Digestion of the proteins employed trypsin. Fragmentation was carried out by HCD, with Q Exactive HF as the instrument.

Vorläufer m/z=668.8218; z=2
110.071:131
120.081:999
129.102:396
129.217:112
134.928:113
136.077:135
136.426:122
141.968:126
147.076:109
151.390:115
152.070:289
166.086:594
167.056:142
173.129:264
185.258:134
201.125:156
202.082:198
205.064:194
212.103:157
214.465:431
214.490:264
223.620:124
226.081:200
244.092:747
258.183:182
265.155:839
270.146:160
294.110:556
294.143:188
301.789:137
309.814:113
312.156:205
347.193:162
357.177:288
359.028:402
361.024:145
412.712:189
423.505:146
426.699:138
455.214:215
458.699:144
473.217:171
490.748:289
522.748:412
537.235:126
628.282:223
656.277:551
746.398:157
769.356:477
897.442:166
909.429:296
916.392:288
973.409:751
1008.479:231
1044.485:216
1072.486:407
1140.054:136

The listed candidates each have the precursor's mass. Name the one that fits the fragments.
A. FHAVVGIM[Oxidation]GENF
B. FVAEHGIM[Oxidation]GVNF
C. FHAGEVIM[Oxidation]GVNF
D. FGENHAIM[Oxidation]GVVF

Option D. b and y ions matched to peaks: 1 for A, 1 for B, 1 for C and 8 for D.

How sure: secure, 99%
Ions assigned:
Imm-H: 110.071
Imm-F: 120.081
y1: 166.086
y2: 265.155
b8^2+: 458.699
a6: 628.282
b6: 656.277
b7: 769.356
b8: 916.392
b9: 973.409
b10-CH4SO: 1008.479
a10: 1044.485
b10: 1072.486